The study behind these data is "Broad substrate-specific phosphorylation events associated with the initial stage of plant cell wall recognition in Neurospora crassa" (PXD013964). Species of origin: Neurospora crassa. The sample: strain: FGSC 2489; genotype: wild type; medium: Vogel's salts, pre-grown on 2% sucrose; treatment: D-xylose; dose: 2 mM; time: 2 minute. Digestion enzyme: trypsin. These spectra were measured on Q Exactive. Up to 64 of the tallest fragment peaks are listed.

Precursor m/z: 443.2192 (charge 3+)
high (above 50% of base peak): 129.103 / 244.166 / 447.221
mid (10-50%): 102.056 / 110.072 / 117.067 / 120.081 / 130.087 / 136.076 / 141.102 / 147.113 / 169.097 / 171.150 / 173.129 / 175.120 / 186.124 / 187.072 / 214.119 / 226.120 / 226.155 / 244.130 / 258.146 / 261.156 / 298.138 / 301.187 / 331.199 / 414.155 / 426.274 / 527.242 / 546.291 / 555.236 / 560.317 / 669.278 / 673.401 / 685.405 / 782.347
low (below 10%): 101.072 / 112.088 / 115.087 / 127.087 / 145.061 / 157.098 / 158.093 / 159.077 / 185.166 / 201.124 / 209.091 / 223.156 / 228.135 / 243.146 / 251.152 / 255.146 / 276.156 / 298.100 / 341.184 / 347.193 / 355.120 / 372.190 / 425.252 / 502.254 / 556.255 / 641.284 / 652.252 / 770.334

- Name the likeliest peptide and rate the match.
  SGC[Carbamidomethyl]HINIVGENK 99%

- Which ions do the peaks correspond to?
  {"Imm-E": 102.056, "Imm-H": 110.072, "a2": 117.067, "y1-H2O": 129.103, "y1-NH3": 130.087, "b2": 145.061, "y1": 147.113, "y2-H2O": 243.146, "y2-NH3": 244.130, "y2": 261.156, "internal-GC[Carbamidomethyl]H": 355.120, "y3-H2O": 372.190, "y4": 447.221, "a5": 527.242, "y5": 546.291, "b5": 555.236, "a6": 641.284, "b6-NH3": 652.252, "b6": 669.278}

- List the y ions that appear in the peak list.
  y1, y2, y4 and y5.

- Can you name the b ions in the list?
  b2, b5 and b6.